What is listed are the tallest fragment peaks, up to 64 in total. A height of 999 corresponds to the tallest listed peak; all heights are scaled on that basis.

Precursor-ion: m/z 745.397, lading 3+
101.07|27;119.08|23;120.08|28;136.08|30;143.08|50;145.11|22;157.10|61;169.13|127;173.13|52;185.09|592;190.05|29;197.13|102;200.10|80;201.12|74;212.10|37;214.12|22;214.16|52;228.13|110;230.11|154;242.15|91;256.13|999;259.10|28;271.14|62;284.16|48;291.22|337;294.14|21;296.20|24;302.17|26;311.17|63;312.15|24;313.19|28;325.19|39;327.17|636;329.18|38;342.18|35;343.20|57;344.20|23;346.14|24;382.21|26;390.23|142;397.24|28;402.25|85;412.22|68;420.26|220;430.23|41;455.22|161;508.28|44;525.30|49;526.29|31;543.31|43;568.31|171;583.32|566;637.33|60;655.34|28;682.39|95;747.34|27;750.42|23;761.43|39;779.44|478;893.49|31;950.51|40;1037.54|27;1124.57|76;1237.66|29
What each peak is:
291.22	y1
420.26	y2
583.32	y3
682.39	y4
779.44	y5
390.23	y5 2+
893.49	y6
950.51	y7
1037.54	y8
1124.57	y9
1237.66	y10
185.09	b2
256.13	b3
327.17	b4
455.22	b5
568.31	b6
655.34	b7
402.25	y2-H2O
761.43	y5-H2O
637.33	b7-H2O
750.42	b8-H2O
157.10	a2
228.13	a3
143.08	internal AA
169.13	internal PV-CO
173.13	internal LS-CO
197.13	internal PV
200.10	internal AQ
201.12	internal LS
212.10	internal NP
214.12	internal AAA
214.16	internal QL-CO
230.11	internal TQ
242.15	internal QL
259.10	internal SGN
271.14	internal AAQ
284.16	internal SLT-H2O
302.17	internal SLT
311.17	internal NPV
313.19	internal AQL
325.19	internal LTQ-H2O
329.18	internal QLS
342.18	internal AAAQ
343.20	internal LTQ
346.14	internal SSGN
430.23	internal SLTQ
101.07	imm. Q
136.08	imm. Y
145.11	tag ion
Best candidate: (ac)-AAAAQLSLTQLSSGNPVYEK(itraq4)
Estimated confidence: 0.99
Other contenders: n/a
Chemical formula: C95[13C]3H160N25[15N]O33
Calculated mass: 2233.1712 Da
Backbone bonds with an ion: 16 of 19
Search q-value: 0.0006
Protein's organism: Homo sapiens
Observed mass: 2233.169 Da

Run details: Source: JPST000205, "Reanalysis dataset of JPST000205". Sampled organism(s): Homo sapiens. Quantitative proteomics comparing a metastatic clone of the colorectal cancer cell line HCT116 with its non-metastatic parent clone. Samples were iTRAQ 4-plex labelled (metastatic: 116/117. Recorded for this sample: strain: HCT116; material: cells; health: colorectal cancer; itraq mix: metastatic clone (116, 117) vs non-metastatic parent clone (114, 115). The digestion used trypsin. Instrument for these spectra: LTQ Orbitrap Velos.